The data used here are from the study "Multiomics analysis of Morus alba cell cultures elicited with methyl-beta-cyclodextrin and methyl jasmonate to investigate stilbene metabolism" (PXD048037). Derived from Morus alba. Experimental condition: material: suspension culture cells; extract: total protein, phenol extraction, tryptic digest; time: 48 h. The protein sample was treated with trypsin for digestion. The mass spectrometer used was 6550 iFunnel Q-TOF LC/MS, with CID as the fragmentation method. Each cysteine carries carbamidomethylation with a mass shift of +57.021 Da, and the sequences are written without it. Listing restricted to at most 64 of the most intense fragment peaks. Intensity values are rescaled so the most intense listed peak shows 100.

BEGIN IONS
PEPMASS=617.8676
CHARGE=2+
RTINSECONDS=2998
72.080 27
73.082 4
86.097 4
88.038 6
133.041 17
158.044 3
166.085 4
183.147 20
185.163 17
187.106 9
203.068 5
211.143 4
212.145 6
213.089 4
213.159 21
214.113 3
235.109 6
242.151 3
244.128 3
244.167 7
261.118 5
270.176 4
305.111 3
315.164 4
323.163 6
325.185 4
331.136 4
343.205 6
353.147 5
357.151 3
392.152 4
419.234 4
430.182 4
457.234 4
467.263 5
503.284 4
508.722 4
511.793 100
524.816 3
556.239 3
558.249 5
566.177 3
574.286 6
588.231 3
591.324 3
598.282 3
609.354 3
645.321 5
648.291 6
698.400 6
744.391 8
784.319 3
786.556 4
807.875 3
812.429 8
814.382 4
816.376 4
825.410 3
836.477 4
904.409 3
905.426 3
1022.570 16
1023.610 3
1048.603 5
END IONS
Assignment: LVPINLQNRPA
Chance of being right: 95%
Modifications: none | Chemical formula: C55H95N17O15 | Mass error: +1.0 ppm | Intensity explained: 55% | Protein: glutathione transferase (L484_005714, W9QWL1)
Fragment matches: immonium V at 72.08, immonium V+i at 73.08, immonium L/I at 86.10, int PI-28 at 183.15, a2 at 185.16, y2 at 187.11, int PI at 211.14, b2 at 213.16, int LQ at 242.15, int PIN at 325.19, y3 at 343.21, y9-17^2 at 503.28, y9^2 at 511.79, b9^2 at 524.82, p-17^2 at 609.35, y6 at 698.40, y7 at 812.43, y9 at 1022.57